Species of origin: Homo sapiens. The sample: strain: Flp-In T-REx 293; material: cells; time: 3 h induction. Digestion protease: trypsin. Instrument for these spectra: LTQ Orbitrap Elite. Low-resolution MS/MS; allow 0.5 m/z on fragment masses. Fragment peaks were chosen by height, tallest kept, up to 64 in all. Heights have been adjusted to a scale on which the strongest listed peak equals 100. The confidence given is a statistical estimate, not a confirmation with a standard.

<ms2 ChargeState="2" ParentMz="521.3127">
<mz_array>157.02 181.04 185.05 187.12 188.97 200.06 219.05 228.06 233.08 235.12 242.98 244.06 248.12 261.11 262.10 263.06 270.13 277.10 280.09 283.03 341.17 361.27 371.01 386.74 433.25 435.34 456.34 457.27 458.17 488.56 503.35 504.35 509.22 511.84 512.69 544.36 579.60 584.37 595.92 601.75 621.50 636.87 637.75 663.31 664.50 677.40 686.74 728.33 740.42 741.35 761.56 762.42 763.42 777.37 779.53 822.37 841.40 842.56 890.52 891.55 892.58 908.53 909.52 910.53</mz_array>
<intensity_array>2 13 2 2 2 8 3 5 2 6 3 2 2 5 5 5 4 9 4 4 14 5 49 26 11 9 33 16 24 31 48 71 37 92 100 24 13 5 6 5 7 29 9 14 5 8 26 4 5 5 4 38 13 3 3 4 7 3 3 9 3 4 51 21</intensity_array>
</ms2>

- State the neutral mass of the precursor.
  The m/z less the proton mass (1.00728), all multiplied by 2, is 1040.611 Da.

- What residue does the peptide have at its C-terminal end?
  K, that is, lysine.

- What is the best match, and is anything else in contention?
  K(+4)FVETPGQK(+4)
Probability: 99%
Also possible: none close

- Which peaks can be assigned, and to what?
  y4 (433.25), y6 +ET (663.31), y7 +V (762.42), y8 +F (909.52), b2 +K(+4)F (280.09), b8 (891.55), y2-H2O (261.11), b3-H2O (361.27), parent-H2O 2+ (512.69), y6 isotope (664.50), b8 isotope (892.58), y8 isotope (910.53)

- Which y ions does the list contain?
  y4, y6, y7 and y8.